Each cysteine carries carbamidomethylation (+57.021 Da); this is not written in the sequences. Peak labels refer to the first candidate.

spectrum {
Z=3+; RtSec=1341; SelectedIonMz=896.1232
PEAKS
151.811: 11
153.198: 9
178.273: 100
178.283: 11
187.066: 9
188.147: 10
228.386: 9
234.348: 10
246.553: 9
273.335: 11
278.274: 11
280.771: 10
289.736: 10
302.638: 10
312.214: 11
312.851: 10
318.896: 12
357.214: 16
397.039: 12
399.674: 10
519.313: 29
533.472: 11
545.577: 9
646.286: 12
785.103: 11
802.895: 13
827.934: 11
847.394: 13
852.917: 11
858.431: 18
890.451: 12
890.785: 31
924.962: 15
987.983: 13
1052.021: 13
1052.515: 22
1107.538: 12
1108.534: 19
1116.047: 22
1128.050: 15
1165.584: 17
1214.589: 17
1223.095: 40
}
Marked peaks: y5 = 519.31 | y14^2 = 802.90 | y17^2 = 987.98 | y18^2 = 1052.02 | y19^2 = 1116.05 | y20^2 = 1165.58 | y21^2 = 1223.10 | y22^3 = 858.43 | b3 = 357.21 | b19^2 = 1128.05 | y19-NH3^2 = 1107.54 | y21-NH3^2 = 1214.59 | parent-NH3^3 = 890.45 | parent-NH3^3 M+1 = 890.79 | y18^2 M+1 = 1052.52
Interpretation: IKDVQQQIESNEEQRNLDSATLK (probable, 90%)
Modifications: none
Chemical formula: C111H188N34O43
Calculated monoisotopic mass: 2685.3570 Da
Precursor error: -3.4 ppm
Backbone bonds with an ion: 9 of 22
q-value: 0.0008
Protein's organism: Saccharomyces cerevisiae

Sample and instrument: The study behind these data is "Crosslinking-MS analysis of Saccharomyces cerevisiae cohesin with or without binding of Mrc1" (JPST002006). Sample: Saccharomyces cerevisiae. Sample conditions: material: purified proteins (cohesin, Tof1-Csm3, Chl1); treatment: with Mrc1; extract: size exclusion chromatography crosslink enrichment; fraction: SEC fraction 7. Enzyme used for proteolysis: trypsin. The instrument was Orbitrap Fusion Lumos.